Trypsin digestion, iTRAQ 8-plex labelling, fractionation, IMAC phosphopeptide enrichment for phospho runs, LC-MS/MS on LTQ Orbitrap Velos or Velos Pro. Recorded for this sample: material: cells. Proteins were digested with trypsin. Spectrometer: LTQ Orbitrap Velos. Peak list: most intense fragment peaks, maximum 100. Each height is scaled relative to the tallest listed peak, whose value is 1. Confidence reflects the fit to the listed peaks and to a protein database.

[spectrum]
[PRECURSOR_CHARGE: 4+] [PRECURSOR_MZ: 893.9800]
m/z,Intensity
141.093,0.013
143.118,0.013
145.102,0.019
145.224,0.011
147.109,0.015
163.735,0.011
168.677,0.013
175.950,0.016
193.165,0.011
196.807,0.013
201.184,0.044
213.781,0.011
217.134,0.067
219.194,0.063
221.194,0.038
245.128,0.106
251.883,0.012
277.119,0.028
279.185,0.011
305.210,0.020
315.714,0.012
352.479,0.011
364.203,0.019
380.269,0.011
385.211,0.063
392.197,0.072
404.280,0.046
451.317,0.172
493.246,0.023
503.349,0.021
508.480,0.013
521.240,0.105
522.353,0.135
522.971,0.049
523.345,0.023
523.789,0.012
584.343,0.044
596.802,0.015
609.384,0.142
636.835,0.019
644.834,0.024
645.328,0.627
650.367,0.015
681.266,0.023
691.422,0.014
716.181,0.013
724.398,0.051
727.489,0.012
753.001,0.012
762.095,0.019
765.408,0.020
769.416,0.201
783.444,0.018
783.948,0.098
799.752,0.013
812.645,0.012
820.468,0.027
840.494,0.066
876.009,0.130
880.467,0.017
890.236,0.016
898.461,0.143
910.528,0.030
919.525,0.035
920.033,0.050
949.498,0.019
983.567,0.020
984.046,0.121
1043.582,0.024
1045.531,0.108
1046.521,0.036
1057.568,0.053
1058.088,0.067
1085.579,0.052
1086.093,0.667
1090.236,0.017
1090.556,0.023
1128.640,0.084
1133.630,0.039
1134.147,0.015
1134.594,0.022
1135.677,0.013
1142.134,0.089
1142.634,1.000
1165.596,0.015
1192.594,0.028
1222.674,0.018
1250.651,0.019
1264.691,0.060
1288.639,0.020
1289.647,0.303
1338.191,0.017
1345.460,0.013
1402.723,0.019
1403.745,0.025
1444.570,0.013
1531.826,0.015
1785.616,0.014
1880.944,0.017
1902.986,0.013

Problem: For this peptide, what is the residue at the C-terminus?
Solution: Lysine, symbol K.

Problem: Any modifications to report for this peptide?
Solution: Yes, the peptide is modified: an iTRAQ 8-plex tag on the N-terminus, an iTRAQ 8-plex tag on K9, carbamidomethylation on C21 and an iTRAQ 8-plex tag on K24.

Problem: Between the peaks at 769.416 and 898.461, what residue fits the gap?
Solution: Difference 129.045, in line with glutamate (E) (residue mass 129.043).

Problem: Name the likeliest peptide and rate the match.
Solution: [iTRAQ8plex]-VVSTEEGQK[iTRAQ8plex]LASEFGIPFFEC[Carbamidomethyl]SAK[iTRAQ8plex], 0.99

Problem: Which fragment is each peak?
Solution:
217.13 → PF-28 internal
245.13 → PF internal
277.12 → EF internal
305.21 → cleaved tag
385.21 → y_4^2
392.20 → PFF internal
404.28 → b_1
451.32 → y_1
503.35 → b_2
521.24 → PFFE internal
522.35 → y_2
596.80 → y_7^2
609.38 → y_3
645.33 → y_8^2
681.27 → PFFEC[Carbamidomethyl] internal
691.42 → b_4
769.42 → y_4
783.95 → b_9^2
820.47 → b_5
840.49 → b_10^2
876.01 → b_11^2
898.46 → y_5
910.53 → b_12-18^2
919.53 → b_12^2
920.03 → b_12^2 M+1
984.05 → b_13^2
1045.53 → y_6
1057.57 → b_14^2
1086.09 → b_15^2
1133.63 → b_16-18^2
1134.59 → b_8
1142.63 → b_16^2
1192.59 → y_7
1264.69 → b_18^2
1289.65 → y_8
1402.72 → y_9

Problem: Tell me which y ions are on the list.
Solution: y1, y2, y3, y4, y5, y6, y7, y8 and y9.

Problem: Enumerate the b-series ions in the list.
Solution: b1, b2, b4, b5, b8, b9, b10, b11, b12, b13, b14, b15, b16 and b18.

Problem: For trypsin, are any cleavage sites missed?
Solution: It contains 1, located after K9.

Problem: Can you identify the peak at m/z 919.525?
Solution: You are looking at b_12^2 at m/z 919.525, which corresponds to the first 12 residues (VVSTEEGQKLAS), charge 2+.